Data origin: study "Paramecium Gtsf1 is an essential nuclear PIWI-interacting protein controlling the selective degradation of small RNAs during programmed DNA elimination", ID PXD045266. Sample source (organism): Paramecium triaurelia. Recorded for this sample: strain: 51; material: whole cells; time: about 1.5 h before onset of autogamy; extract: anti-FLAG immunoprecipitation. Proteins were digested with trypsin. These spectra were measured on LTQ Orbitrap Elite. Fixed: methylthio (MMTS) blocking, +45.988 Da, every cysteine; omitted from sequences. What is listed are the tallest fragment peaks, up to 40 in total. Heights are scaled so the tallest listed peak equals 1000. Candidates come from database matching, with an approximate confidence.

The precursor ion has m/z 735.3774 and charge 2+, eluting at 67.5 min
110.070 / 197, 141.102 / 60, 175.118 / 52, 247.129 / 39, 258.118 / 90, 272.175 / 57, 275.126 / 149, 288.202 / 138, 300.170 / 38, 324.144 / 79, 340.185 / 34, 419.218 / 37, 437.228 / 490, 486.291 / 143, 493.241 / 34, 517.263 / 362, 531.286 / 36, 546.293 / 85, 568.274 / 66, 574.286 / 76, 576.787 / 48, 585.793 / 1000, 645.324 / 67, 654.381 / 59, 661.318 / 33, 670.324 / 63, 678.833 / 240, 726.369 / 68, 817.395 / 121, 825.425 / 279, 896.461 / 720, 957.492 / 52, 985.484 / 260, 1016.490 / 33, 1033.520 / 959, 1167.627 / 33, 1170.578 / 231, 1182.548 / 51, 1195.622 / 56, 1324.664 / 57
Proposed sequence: IWHHAFFNELR
Estimated confidence: 0.99
Close rivals: -
Calculated monoisotopic mass: 1468.7364 Da | Intensity explained: 84% | Measured neutral mass: 1468.740 Da
Peak assignments:
ion	m/z
y9^2+	585.79
y8	1033.52
y7	896.46
b3	437.23
y8^2+	517.26
y6	825.43
y10^2+	678.83
y9	1170.58
imm H	110.07
int(HH)	275.13
y2	288.20
a4	546.29
int(WH)	324.14
b4	574.29
prec-H2O^2+	726.37
b5	645.32
y10-NH3^2+	670.32
a2	272.18
y1	175.12
b9	1182.55
y9-H2O^2+	576.79
int(HH-CO)	247.13
b2	300.17
b3-H2O	419.22
y4	531.29
y8-NH3	1016.49